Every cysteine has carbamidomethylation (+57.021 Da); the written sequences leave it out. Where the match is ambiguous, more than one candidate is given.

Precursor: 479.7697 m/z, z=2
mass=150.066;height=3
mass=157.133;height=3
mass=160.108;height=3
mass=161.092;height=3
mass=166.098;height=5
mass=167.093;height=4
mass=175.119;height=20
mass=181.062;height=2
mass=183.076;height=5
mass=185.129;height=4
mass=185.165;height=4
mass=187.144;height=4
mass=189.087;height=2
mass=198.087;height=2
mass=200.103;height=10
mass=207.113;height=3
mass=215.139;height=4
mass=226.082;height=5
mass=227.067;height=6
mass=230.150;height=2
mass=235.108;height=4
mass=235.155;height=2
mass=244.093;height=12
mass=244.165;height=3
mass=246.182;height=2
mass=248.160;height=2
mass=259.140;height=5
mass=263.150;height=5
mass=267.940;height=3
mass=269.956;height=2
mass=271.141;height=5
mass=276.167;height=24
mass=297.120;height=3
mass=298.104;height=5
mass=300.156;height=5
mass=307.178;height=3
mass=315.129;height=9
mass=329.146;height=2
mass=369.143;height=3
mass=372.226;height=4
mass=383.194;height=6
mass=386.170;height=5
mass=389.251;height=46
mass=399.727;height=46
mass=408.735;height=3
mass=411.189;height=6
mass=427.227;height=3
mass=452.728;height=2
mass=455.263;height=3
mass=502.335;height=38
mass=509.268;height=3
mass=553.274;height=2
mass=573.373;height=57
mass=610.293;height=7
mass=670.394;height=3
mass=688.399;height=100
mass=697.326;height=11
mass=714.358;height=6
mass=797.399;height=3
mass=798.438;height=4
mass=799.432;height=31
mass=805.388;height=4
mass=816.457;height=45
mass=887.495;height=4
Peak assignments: 175.119 y1, 276.167 y2, 389.251 y3, 502.335 y4, 573.373 y5, 688.399 y6, 816.457 y7, 408.735 y7++, 887.495 y8, 271.141 b3, 386.170 b4, 259.140 y2-NH3, 372.226 y3-NH3, 670.394 y6-H2O, 799.432 y7-NH3, 399.727 y7-H2O++, 369.143 b4-NH3, 157.133 int(AL-CO), 185.129 int(AL), 187.144 int(LT-CO), 200.103 int(AQ), 215.139 int(LT), 244.093 int(QD), 300.156 int(DAL), 315.129 int(AQD)
Suggested sequence: AAQDALLTR
ID confidence: 99%
Alternative assignments: -
Modified residues: none; Chemical formula: C40H71N13O14; Precursor error: +0.5 ppm; Matched intensity: 77%; Cleavages seen: 8 of 8; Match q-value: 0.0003

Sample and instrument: This sample is of Nicotiana benthamiana origin. Sample details: material: leaf; treatment: biotin labelling; time: 30 min; extract: streptavidin enrichment of biotinylated proteins. The peptides result from digestion with trypsin. Data were collected with HCD fragmentation on Q Exactive.